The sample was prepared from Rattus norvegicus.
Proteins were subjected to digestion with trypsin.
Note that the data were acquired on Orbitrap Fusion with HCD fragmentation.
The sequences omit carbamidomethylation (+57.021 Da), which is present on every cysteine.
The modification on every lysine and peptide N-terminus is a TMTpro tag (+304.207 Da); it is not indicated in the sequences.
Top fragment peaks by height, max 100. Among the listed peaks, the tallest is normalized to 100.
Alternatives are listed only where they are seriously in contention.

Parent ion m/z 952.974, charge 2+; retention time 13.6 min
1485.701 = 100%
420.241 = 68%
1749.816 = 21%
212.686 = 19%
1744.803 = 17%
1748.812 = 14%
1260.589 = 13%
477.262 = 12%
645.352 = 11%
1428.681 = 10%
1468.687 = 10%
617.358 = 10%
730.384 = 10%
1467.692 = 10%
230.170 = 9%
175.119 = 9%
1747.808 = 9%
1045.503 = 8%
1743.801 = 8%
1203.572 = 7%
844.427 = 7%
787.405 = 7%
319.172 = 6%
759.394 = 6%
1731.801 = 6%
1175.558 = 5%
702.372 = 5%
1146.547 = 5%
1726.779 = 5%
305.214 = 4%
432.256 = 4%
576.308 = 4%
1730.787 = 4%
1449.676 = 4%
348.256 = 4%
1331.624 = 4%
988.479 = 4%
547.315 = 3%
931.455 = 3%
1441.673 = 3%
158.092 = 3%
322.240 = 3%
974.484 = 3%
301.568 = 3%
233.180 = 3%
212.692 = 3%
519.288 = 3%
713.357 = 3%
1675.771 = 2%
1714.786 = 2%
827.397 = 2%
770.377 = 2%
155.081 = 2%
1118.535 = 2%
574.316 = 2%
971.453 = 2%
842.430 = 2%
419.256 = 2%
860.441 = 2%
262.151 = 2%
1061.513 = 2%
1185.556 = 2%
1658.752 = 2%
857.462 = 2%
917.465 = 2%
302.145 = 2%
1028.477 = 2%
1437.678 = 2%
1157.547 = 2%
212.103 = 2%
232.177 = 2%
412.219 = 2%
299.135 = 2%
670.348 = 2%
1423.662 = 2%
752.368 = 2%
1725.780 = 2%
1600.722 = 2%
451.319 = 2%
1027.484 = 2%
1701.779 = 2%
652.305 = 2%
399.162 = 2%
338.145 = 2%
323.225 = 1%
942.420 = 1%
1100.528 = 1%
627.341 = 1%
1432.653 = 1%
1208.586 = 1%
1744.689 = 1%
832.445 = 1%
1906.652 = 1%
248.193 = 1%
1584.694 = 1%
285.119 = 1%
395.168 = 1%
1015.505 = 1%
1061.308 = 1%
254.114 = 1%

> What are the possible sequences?
- DGPAGGTGGSGGPGGSLGSR (confidence 0.99)

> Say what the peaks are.
175.119,y1
262.151,y2
319.172,y3
432.256,y4
519.288,y5
576.308,y6
730.384,y8
787.405,y9
844.427,y10
931.455,y11
988.479,y12
1045.503,y13
1146.547,y14
1203.572,y15
1260.589,y16
1331.624,y17
1428.681,y18
1485.701,y19
420.241,b1
477.262,b2
574.316,b3
645.352,b4
702.372,b5
759.394,b6
860.441,b7
917.465,b8
974.484,b9
1061.513,b10
1118.535,b11
1175.558,b12
158.092,y1-NH3
302.145,y3-NH3
713.357,y8-NH3
770.377,y9-NH3
827.397,y10-NH3
971.453,y12-NH3
1027.484,y13-H2O
1028.477,y13-NH3
1185.556,y15-H2O
1467.692,y19-H2O
1468.687,y19-NH3
627.341,b4-H2O
842.430,b7-H2O
1100.528,b11-H2O
1157.547,b12-H2O
617.358,a4
832.445,a7
155.081,int(GP)
212.103,int(GGP)
299.135,int(SGGP)
412.219,int(PGGSL)
305.214,cleaved tag

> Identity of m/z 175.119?
m/z: 175.119 | Ion: y1 | Description: the last residue (R), charge 1+

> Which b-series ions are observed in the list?
b1, b2, b3, b4, b5, b6, b7, b8, b9, b10, b11 and b12.

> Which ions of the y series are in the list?
y1, y2, y3, y4, y5, y6, y8, y9, y10, y11, y12, y13, y14, y15, y16, y17, y18 and y19.